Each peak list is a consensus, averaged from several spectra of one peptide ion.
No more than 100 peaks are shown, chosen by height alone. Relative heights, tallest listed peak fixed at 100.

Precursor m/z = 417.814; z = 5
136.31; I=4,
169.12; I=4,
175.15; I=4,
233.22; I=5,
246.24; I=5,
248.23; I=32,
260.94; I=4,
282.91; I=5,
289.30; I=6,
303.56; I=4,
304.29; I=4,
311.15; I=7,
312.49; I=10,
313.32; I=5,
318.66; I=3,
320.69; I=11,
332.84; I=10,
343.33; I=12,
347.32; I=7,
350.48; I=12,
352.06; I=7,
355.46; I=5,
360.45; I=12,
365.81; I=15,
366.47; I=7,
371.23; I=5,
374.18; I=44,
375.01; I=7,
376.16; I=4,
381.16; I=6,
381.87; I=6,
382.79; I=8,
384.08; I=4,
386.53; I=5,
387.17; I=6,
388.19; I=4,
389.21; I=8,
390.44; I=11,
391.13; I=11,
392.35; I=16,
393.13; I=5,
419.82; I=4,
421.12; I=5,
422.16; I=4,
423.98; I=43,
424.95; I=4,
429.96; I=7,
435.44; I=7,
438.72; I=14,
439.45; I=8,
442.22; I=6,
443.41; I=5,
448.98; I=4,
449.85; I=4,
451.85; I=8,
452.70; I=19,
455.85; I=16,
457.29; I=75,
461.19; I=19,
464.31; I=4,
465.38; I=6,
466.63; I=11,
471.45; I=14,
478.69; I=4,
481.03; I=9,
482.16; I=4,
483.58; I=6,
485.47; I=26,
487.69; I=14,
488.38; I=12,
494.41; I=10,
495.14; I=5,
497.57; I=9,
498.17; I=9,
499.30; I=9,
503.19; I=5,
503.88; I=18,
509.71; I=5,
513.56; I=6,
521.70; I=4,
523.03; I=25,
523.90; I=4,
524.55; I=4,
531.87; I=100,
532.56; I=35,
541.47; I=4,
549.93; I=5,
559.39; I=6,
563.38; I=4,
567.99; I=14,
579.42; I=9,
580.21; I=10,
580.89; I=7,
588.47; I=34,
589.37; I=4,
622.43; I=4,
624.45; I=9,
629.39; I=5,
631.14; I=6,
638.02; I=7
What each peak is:
y1: 175.15
y2: 246.24
y4: 461.19
y5: 624.45
y9 2+: 531.87
y10 2+: 588.47
y12 3+: 471.45
b6 2+: 455.85
Peptide candidates:
1. [TMT6plex]-M[Oxidation]LSPHVLGEDHYNTAR (0.99)
Explained intensity: 19%
Protein: ATP synthase subunit beta, mitochondrial (ATPB, P19023)
Protein positions: 431-446
Taxon: Zea mays

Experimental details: The sample derives from Zea mays. These are CID spectra. Fragments were measured at unit resolution, so match them within 0.5 m/z.